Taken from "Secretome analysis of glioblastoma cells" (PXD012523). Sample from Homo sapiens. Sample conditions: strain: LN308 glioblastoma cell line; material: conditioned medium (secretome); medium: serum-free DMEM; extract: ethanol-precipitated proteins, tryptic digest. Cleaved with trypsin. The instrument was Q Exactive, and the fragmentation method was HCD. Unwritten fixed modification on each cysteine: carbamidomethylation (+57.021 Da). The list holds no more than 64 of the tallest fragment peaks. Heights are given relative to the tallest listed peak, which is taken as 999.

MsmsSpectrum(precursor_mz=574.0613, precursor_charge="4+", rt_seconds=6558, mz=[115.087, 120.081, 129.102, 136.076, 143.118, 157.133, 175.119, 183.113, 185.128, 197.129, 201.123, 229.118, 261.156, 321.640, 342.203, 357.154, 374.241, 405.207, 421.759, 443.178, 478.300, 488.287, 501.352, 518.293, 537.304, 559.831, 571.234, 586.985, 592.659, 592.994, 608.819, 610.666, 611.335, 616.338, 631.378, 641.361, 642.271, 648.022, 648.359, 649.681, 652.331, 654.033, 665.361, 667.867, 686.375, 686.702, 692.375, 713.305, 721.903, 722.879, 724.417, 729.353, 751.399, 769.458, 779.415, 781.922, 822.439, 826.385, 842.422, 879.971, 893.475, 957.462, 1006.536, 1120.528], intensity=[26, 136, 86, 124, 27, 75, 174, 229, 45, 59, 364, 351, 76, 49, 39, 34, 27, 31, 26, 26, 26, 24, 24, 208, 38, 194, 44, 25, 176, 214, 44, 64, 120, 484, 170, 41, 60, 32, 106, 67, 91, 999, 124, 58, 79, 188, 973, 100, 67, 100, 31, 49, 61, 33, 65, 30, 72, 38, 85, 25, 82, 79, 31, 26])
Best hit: unidentified
Observed mass: 2292.216 Da